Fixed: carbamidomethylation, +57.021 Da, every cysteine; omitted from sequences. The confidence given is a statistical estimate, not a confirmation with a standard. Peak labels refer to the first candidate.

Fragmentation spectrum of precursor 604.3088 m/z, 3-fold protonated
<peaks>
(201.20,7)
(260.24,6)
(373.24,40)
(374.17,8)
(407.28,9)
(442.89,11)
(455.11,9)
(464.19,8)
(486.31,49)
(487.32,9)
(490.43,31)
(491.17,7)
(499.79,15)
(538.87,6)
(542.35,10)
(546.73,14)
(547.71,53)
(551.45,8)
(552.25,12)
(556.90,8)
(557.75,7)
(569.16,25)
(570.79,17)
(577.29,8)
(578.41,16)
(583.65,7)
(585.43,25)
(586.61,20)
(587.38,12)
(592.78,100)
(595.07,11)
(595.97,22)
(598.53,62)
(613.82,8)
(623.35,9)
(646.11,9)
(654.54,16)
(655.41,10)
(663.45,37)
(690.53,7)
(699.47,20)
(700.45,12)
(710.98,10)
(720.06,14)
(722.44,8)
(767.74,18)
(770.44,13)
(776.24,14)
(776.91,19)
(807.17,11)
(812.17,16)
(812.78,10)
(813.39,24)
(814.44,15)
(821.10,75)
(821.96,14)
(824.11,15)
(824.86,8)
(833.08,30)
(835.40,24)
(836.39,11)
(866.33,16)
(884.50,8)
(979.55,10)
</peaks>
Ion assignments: 821.10 [y14++], 598.53 [precursor-H2O+++], 547.71 [y14+++ or b10-H2O++], 486.31 [y4], 373.24 [y3], 663.45 [b12++], 833.08 [b15++], 585.43 [y5], 569.16 [b5], 813.39 [y7], 699.47 [y6], 499.79 [b9++], 814.44 [y7 isotope], 720.06 [b13++], 776.24 [b14++], 770.44 [y13++], 442.89 [y8++], 487.32 [y4 isotope], 884.50 [y8], 556.90 [b10++], 613.82 [b11++], 374.17 [y3 isotope], 464.19 [b8++], 690.53 [y12++], 260.24 [y2]
Assignment: GLTCHQDDANNVIIIK 99%
Monoisotopic mass: 1809.9043 Da
Error: +0.1 ppm
Share of listed intensity explained: 50%
Bond coverage: 12 of 15
Neutral mass: 1809.905 Da

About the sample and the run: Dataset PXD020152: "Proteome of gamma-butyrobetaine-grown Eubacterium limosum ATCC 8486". Sample species: Eubacterium limosum. Conditions of this sample: strain: ATCC 8486; genome: CP019962.1; material: cells; treatment: gamma-butyrobetaine as growth substrate; dose: 50 mM; medium: defined anaerobic low salt medium. The protease used was trypsin. Acquired on Orbitrap Fusion. Fragment tolerance: 0.5 m/z.